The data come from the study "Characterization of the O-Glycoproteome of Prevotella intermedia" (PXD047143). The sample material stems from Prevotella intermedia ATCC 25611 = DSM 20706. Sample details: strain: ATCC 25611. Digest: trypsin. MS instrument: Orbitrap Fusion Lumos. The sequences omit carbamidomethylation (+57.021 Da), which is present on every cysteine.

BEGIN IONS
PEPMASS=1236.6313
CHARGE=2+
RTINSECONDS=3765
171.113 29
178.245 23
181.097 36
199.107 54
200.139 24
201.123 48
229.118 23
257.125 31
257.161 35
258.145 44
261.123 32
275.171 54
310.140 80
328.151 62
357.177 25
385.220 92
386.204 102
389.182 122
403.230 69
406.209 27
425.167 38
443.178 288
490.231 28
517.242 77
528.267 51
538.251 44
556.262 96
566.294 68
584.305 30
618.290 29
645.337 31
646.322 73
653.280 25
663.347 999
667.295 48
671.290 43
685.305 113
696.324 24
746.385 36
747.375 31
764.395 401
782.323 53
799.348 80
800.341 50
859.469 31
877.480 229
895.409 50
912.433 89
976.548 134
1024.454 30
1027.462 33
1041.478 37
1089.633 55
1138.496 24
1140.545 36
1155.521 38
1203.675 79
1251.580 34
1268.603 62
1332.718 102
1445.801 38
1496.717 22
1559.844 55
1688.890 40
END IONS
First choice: N[Deamidated]IPTEDLENLENLVLTPYQQK (99%)
Elemental formula: C109H174N26O39; Calculated mass: 2471.2432 Da; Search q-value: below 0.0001; Observed mass: 2471.248 Da
Ions assigned: 171.113 [PT-CO internal]; 181.097 [PT-H2O internal]; 199.107 [PT internal]; 201.123 [a2]; 229.118 [b2]; 257.125 [QQ internal]; 257.161 [y2-H2O]; 258.145 [y2-NH3]; 261.123 [PY internal]; 275.171 [y2]; 310.140 [PTE-H2O internal]; 328.151 [PTE internal]; 357.177 [LEN internal]; 385.220 [y3-H2O]; 386.204 [y3-NH3]; 389.182 [PYQ internal]; 403.230 [y3]; 443.178 [PTED internal]; 490.231 [TPYQ internal]; 517.242 [PYQQ internal]; 528.267 [a5]; 538.251 [b5-H2O]; 556.262 [b5]; 566.294 [y4]; 646.322 [y5-NH3]; 653.280 [b6-H2O]; 663.347 [y5]; 671.290 [b6]; 685.305 [PTEDLE internal]; 746.385 [y6-H2O]; 747.375 [y6-NH3]; 764.395 [y6]; 859.469 [y7-H2O]; 877.480 [y7]; 895.409 [b8-H2O]; 976.548 [y8]; 1027.462 [b9]; 1089.633 [y9]; 1140.545 [b10]; 1203.675 [y10]; 1251.580 [b11-H2O]; 1332.718 [y11]; 1445.801 [y12]; 1496.717 [b13]; 1559.844 [y13]; 1688.890 [y14]